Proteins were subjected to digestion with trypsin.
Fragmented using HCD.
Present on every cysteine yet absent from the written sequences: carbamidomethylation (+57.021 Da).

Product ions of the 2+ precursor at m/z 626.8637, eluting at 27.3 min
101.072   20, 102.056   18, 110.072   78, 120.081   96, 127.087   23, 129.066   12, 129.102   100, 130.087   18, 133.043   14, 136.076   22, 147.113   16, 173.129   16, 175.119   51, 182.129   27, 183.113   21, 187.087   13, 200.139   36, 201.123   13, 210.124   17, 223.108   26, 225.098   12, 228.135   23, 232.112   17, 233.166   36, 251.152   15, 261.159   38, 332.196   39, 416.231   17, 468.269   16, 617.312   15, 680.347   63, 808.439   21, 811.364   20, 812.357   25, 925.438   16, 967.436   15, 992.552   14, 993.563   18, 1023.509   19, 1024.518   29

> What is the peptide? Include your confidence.
FIAIKPDGVHR
Posterior probability: 0.99

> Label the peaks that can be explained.
175.119 [y1 +R]; 468.269 [y4 +GVH]; 680.347 [y6 +PD]; 808.439 [y7 +K]; 992.552 [y9 +AI]; 261.159 [b2 +FI]; 332.196 [b3 +A]; 233.166 [a2]; 110.072 [immonium H]; 120.081 [immonium F]

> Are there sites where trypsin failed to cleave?
No, none.

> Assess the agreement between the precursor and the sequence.
That is an error of +3.2 ppm, since the calculated m/z is 626.8617.

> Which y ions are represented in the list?
y1, y4, y6, y7 and y9.